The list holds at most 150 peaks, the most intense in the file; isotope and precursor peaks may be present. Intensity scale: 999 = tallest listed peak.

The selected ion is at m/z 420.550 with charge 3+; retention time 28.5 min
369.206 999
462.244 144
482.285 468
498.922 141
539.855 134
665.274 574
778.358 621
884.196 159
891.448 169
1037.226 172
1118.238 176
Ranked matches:
#1 FRECELIHGR (confidence 80%)
Precursor neutral mass: 1258.628 Da
Fragment ions: y4 482.285, b5 665.274, b6 778.358, b7 891.448

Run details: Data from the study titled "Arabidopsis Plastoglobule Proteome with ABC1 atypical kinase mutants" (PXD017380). The material is from Arabidopsis thaliana. Thylakoids pelleted from leaf homogenate; plastoglobules released by sonication and floated on sucrose, lyophilized; SDS-PAGE, lanes cut into 7 or 9 slices, in-gel trypsin digestion; label-free nano-LC-MS/MS on Q Exactive. Recorded for this sample: strain: Col-0; time: 2.5 weeks growth; medium: soil, 16 hour photoperiod. Protease used: trypsin. Analysis was carried out on Q Exactive.